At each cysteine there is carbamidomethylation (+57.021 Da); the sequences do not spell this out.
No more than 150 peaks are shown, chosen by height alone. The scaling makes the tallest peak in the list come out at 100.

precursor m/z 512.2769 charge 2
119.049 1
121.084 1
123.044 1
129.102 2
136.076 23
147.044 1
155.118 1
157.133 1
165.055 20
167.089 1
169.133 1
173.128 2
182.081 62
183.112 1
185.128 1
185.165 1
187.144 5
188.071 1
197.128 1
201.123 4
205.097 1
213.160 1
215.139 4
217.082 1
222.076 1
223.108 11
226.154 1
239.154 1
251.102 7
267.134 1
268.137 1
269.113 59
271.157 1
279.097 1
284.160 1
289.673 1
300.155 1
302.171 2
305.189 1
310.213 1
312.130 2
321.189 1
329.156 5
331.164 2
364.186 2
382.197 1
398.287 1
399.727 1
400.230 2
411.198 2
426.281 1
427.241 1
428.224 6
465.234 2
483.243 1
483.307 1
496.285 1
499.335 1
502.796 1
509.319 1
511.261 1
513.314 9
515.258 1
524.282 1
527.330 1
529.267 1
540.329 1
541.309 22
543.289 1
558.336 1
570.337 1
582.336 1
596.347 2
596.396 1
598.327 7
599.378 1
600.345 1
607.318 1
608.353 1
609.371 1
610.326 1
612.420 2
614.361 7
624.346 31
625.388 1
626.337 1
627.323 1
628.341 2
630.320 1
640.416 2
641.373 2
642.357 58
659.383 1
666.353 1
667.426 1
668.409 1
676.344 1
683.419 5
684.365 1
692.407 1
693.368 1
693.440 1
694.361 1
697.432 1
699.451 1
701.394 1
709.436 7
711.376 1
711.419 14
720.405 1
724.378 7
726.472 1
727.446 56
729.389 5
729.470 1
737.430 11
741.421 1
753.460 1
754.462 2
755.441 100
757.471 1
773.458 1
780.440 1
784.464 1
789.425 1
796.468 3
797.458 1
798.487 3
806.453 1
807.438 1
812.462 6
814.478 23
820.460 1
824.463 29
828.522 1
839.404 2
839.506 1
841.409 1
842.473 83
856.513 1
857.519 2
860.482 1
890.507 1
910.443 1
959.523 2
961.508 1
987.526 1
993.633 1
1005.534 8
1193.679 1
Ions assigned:
182.081 y1
269.113 y2
382.197 y3
483.243 y4
329.156 b3
428.224 b4
541.309 b5
271.157 b5(2+)
642.357 b6
755.441 b7
842.473 b8
251.102 y2-18
364.186 y3-18
465.234 y4-18
890.507 y8-18
312.130 b3-17
411.198 b4-17
524.282 b5-17
624.346 b6-18
737.430 b7-18
824.463 b8-18
400.230 a4
513.314 a5
614.361 a6
727.446 a7
814.478 a8
173.128 internal LS-28
183.112 internal LS-18
185.165 internal VI-28
187.144 internal IT-28
197.128 internal IT-18
201.123 internal LS
213.160 internal VI
215.139 internal IT
284.160 internal TLS-18
302.171 internal TLS
426.281 internal GRVI
136.076 Y immonium
Plausible peptides:
1. DGRVITLSY (0.99)
Chemical formula: C45H74N12O15
Theoretical neutral mass: 1022.5397 Da
Precursor error: -0.4 ppm
Intensity explained: 79%
Source protein: Mediator of RNA polymerase II transcription subunit 17 (MED17, Q9NVC6)
Location: 508-516

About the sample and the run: Sample details: organism: Homo sapiens infected with Mycobacterium bovis BCG; strain: THP-1; material: macrophage-like cells (PMA-differentiated); treatment: infection with BCG-GFP; extract: HLA class I-bound peptides (W6/32 immunoprecipitation); fraction: pooled odd HPLC fractions. The analysis was done without digesting the sample with a protease. Run on Orbitrap Fusion Lumos.